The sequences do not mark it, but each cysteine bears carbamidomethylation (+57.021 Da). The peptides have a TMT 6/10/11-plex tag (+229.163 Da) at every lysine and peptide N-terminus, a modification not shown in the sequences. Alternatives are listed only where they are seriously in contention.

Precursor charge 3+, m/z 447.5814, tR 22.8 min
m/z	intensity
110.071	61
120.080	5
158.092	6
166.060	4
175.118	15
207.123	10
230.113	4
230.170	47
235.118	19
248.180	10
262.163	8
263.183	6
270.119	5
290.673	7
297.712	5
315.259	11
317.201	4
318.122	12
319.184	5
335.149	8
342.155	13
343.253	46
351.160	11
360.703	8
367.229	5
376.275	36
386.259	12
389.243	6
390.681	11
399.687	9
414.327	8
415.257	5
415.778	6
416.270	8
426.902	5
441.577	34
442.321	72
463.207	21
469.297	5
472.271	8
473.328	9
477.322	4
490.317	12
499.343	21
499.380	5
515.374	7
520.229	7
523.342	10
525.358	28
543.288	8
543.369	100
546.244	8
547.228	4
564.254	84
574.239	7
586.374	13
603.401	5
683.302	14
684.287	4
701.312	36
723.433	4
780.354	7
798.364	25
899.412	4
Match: LVTPHTQCR
Certainty: very strong
Calculated mass: 1339.7233 Da
Mass error: -0.7 ppm
Matched intensity: 74%
Cleavages seen: 8 of 8
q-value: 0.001
Species: Felis catus
Measured neutral mass: 1339.722 Da
Order not fixed by the main ion series: none
Matched peaks: 110.071: imm(H), 158.092: y1-NH3, 175.118: y1, 207.123: int. PH-CO, 230.113: int. TQ, 230.170: cleaved tag, 235.118: int. PH, 315.259: a1, 318.122: y2-NH3, 335.149: y2, 342.155: y5-H2O++, 343.253: b1, 351.160: y5++, 389.243: b5++, 390.681: y6-H2O++, 399.687: y6++, 414.327: a2, 441.577: precursor-H2O+++, 442.321: b2, 463.207: y3, 515.374: a3, 525.358: b3-H2O, 543.369: b3, 546.244: y4-H2O, 547.228: y4-NH3, 564.254: y4, 683.302: y5-H2O, 684.287: y5-NH3, 701.312: y5, 780.354: y6-H2O, 798.364: y6, 899.412: y7

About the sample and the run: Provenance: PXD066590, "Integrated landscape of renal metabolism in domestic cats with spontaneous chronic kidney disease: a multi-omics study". Sample origin: Felis catus. Conditions of this sample: material: kidney cortex. For digestion, trypsin was used. Instrument = Orbitrap Fusion Lumos.